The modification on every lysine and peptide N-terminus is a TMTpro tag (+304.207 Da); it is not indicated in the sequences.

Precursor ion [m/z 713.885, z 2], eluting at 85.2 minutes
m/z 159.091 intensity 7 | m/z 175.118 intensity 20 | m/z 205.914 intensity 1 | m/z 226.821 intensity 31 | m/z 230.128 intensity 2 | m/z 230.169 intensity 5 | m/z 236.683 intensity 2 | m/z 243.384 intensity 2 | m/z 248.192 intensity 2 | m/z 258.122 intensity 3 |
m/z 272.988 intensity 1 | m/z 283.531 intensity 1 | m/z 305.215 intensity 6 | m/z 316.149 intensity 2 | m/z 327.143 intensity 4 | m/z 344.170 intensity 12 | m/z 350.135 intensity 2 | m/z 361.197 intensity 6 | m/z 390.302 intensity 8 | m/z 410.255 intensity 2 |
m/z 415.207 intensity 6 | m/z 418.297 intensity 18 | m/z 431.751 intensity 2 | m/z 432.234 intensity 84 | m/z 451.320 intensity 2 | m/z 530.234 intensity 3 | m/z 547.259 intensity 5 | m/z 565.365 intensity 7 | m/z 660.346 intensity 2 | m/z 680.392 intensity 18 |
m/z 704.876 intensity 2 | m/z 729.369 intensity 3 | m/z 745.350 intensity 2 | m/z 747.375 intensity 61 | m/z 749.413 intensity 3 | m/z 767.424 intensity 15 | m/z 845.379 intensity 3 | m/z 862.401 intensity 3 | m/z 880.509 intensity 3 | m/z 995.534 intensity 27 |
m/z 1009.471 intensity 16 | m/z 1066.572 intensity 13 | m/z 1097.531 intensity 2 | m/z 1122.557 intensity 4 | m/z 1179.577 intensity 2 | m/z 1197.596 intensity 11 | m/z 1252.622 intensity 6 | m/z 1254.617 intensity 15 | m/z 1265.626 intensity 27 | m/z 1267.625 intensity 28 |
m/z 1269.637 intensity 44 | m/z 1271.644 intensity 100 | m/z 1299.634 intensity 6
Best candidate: LFDSIDAWR (confident)
Mods: only the fixed ones | Bond coverage: 8 of 8 | Order taken from the database: none
Ions assigned: imm W (159.091) | y1 (175.118) | int. AW-CO (230.128) | int. AW (258.122) | tag ion (305.215) | int. DSI (316.149) | y2-NH3 (344.170) | int. FDS (350.135) | y2 (361.197) | a1 (390.302) | y3-NH3 (415.207) | b1 (418.297) | y3 (432.234) | y4-NH3 (530.234) | y4 (547.259) | b2 (565.365) | y5 (660.346) | b3 (680.392) | prec-H2O^2+ (704.876) | y6-H2O (729.369) | y6 (747.375) | b4-H2O (749.413) | b4 (767.424) | y7-NH3 (845.379) | y7 (862.401) | b5 (880.509) | b6 (995.534) | y8 (1009.471) | b7 (1066.572)

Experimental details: Peptides were produced with trypsin as the protease. Spectra from Orbitrap Fusion Lumos.